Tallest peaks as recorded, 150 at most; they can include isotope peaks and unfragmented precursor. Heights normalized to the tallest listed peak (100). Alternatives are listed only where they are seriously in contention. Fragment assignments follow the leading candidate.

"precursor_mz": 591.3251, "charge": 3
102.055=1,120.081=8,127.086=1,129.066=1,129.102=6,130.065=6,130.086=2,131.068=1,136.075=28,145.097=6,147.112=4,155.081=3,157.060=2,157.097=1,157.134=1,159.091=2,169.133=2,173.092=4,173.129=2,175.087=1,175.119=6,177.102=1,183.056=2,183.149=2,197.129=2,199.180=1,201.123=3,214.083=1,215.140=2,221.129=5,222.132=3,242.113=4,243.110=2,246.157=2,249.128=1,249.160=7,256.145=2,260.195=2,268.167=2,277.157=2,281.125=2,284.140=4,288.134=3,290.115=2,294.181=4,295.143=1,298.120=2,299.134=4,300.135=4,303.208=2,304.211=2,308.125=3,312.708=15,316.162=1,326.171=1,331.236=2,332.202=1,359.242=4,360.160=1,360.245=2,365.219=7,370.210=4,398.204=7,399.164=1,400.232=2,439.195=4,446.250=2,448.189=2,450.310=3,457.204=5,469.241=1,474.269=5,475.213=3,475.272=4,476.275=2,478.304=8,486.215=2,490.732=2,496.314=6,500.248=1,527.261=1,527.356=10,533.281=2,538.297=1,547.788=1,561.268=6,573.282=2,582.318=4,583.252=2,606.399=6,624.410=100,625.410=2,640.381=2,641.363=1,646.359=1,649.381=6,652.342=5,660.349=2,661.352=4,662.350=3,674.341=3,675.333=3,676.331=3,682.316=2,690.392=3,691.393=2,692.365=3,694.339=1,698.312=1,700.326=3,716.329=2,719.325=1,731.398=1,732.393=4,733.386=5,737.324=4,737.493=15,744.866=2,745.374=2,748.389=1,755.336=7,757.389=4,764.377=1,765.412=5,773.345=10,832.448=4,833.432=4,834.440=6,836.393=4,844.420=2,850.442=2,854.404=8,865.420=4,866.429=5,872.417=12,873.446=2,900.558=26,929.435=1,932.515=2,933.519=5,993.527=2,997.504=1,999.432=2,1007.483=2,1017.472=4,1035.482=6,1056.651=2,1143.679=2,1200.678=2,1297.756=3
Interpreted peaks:
147.11 → y1
260.20 → y2
331.24 → y3
527.36 → y5
624.41 → y6
312.71 → y6++
737.49 → y7
900.56 → y8
1056.65 → y10
1143.68 → y11
1297.76 → y13
649.38 → y13++
173.09 → b2
475.21 → b6
716.33 → b9
773.35 → b10
872.42 → b11
1035.48 → b12
129.10 → y1-H2O
130.09 → y1-NH3
640.38 → y13-H2O++
155.08 → b2-H2O
242.11 → b3-H2O
299.13 → b4-H2O
457.20 → b6-H2O
698.31 → b9-H2O
755.34 → b10-H2O
854.40 → b11-H2O
1017.47 → b12-H2O
145.10 → a2
844.42 → a11
1007.48 → a12
157.10 → internal-GV
169.13 → internal-PV-CO
197.13 → internal-PV
249.16 → internal-YL-CO
268.17 → internal-PVA
277.16 → internal-YL
294.18 → internal-PPV
365.22 → internal-PPVA
398.20 → internal-PGSGV
478.30 → internal-PPVAL
561.27 → internal-PGSGVY
136.08 → imm Y
625.41 → y6 iso1
Possible peptides:
#1 ATSGSAPGSGVYLPPVALK, firm
Modifications: none | Formula: C80H130N20O25 | Precursor error: +1.1 ppm | Share of listed intensity explained: 57% | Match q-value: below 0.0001 | From protein: Uncharacterized protein (KIW84_066423, A0A9D5AB61) | Species: Pisum sativum | Stretches of unproven order: A1-T2, S3-A6, P7-G8, P15-V16

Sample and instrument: Source organism: Lathyrus oleraceus. Proteins were digested with trypsin. These spectra were measured on Orbitrap Eclipse.